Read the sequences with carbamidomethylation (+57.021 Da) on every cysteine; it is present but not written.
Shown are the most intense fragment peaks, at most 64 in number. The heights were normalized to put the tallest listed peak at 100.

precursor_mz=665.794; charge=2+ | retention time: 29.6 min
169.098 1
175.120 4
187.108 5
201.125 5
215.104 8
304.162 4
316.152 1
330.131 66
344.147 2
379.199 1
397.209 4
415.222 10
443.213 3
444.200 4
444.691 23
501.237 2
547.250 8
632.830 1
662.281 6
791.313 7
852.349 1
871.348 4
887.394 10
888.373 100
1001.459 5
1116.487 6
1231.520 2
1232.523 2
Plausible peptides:
* VDDLPEDNQ[Deamidated]ER, weak, 50%
* VDDLPEDN[Deamidated]QER, weak, 50%
Positional isomers that this scan does not fully resolve.
Protein match: Sister chromatid cohesion protein DCC1 (DSCC1, Q9BVC3) | Organism: Homo sapiens | Measured neutral mass: 1329.573 Da
Assignments for the leading candidate: y1+ (175.120), a2+ (187.108), b2+ (215.104), y2+ (304.162), b3+ (330.131), int DDL (344.147), a4+ (415.222), b4+ (443.213), y7++ (444.691), y8++ (501.237), y4+ (547.250), y5+ (662.281), y6+ (791.313), y7-NH3+ (871.348), y7+ (888.373), y8+ (1001.459), y9+ (1116.487), y10+ (1231.520), y10+ M+1 (1232.523)

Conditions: In terms of species, the sample is from Homo sapiens. Digestion was done with trypsin. Fragmentation = HCD.